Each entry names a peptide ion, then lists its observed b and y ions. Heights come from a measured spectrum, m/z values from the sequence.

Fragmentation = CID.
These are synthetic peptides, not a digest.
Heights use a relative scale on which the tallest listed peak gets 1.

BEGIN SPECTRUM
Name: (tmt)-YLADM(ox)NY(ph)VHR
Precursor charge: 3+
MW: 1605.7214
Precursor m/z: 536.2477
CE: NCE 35
515.694   1.000 = y7^2+
692.382   0.320 = b4
458.181   0.260 = y6^2+
411.246   0.210 = y3
577.355   0.120 = b3
716.812   0.120 = b9^2+
506.318   0.110 = b2
768.319   0.110 = y5
654.276   0.100 = y4
312.178   0.080 = y2
175.119   0.060 = y1
384.663   0.050 = y5^2+
839.417   0.050 = b5
393.234   0.030 = b1
327.642   0.020 = y4^2+
915.354   0.020 = y6
953.460   0.020 = b6
156.593   0.010 = y2^2+
551.213   0.010 = y8^2+
END SPECTRUM

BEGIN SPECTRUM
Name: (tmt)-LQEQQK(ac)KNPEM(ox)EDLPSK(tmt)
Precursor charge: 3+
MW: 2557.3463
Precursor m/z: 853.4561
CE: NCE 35
560.361   1.000 = y3
821.427   0.900 = b11^2+
1000.004   0.670 = b14^2+
645.826   0.260 = y9^2+
943.462   0.180 = b13^2+
673.445   0.170 = y4
376.276   0.160 = y1
1268.716   0.160 = b8
1048.530   0.140 = b15^2+
917.514   0.130 = y6
788.472   0.120 = y5
634.862   0.110 = b8^2+
885.948   0.100 = b12^2+
1154.673   0.090 = b7
1290.645   0.090 = y9
747.909   0.080 = b10^2+
577.840   0.070 = b7^2+
600.355   0.070 = b3
1064.550   0.070 = y7
463.308   0.060 = y2
702.848   0.060 = y10^2+
1044.528   0.060 = y15^2+
1193.592   0.060 = y8
597.300   0.040 = y8^2+
766.895   0.040 = y11^2+
1092.046   0.040 = b16^2+
1404.688   0.040 = y10
459.261   0.030 = y6^2+
471.313   0.030 = b2
513.793   0.030 = b6^2+
683.388   0.030 = b9^2+
394.739   0.020 = y5^2+
532.778   0.020 = y7^2+
980.006   0.020 = y14^2+
728.414   0.010 = b4
1026.578   0.010 = b6
1365.769   0.010 = b9
1494.811   0.010 = b10
END SPECTRUM

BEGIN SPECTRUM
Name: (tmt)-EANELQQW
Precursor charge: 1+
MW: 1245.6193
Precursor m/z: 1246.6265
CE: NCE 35
1042.537   1.000 = b7
914.478   0.840 = b6
786.419   0.480 = b5
673.335   0.430 = b4
544.293   0.130 = b3
430.250   0.050 = b2
359.213   0.030 = b1
888.421   0.010 = y7
END SPECTRUM

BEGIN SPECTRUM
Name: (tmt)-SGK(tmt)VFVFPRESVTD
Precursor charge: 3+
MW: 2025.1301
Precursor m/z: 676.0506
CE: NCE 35
612.381   1.000 = b7^2+
538.847   0.692 = b6^2+
489.313   0.673 = b5^2+
950.458   0.269 = y8
415.779   0.250 = b4^2+
803.389   0.250 = y7
855.475   0.231 = y13^2+
366.244   0.212 = b3^2+
402.198   0.212 = y7^2+
896.530   0.212 = b12^2+
475.733   0.192 = y8^2+
525.267   0.192 = y9^2+
846.995   0.192 = b11^2+
1049.526   0.173 = y9
1196.595   0.154 = y10
648.335   0.096 = y11^2+
830.550   0.077 = b4
235.092   0.058 = y2
598.801   0.058 = y10^2+
738.958   0.058 = b9^2+
1076.687   0.058 = b6
1223.755   0.058 = b7
1295.663   0.058 = y11
731.482   0.038 = b3
826.964   0.038 = y12^2+
317.202   0.019 = b1
706.337   0.019 = y6
947.054   0.019 = b13^2+
END SPECTRUM